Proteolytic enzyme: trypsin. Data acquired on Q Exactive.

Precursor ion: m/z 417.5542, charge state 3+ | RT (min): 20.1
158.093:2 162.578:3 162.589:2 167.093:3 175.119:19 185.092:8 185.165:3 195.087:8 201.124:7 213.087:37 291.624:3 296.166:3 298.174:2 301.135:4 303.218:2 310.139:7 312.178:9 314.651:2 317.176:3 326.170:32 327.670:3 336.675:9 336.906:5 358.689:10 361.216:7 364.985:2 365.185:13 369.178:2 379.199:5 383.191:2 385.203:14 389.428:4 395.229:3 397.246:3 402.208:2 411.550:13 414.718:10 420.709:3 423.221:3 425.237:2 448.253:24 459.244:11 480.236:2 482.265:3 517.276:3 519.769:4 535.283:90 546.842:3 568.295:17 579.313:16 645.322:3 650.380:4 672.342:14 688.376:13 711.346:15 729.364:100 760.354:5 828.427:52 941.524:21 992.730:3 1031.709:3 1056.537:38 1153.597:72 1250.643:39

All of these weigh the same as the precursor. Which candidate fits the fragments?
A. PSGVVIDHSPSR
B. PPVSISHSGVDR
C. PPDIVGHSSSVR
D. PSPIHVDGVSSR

(C)
Counting the matched b and y ions gives 3 for A, 3 for B, 18 for C and 6 for D.

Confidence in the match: very strong, 99%
Interpreted peaks:
* 175.119 = y_1
* 361.216 = y_3
* 448.253 = y_4
* 535.283 = y_5
* 672.342 = y_6
* 336.675 = y_6++
* 729.364 = y_7
* 365.185 = y_7++
* 828.427 = y_8
* 414.718 = y_8++
* 941.524 = y_9
* 1056.537 = y_10
* 1153.597 = y_11
* 385.203 = y_11+++
* 310.139 = b_3
* 423.221 = b_4
* 579.313 = b_6
* 358.689 = b_7++
* 402.208 = b_8++
* 158.093 = y_1-NH3
* 517.276 = y_5-H2O
* 327.670 = y_6-H2O++
* 711.346 = y_7-H2O
* 519.769 = y_10-H2O++
* 568.295 = y_11-H2O++
* 480.236 = b_10-H2O++
* 395.229 = a_4
* 411.550 = parent-H2O+++
* 1250.643 = parent
* 167.093 = internal GH-CO
* 185.092 = internal PD-CO
* 195.087 = internal GH
* 213.087 = internal PD
* 326.170 = internal PDI
* 425.237 = internal PDIV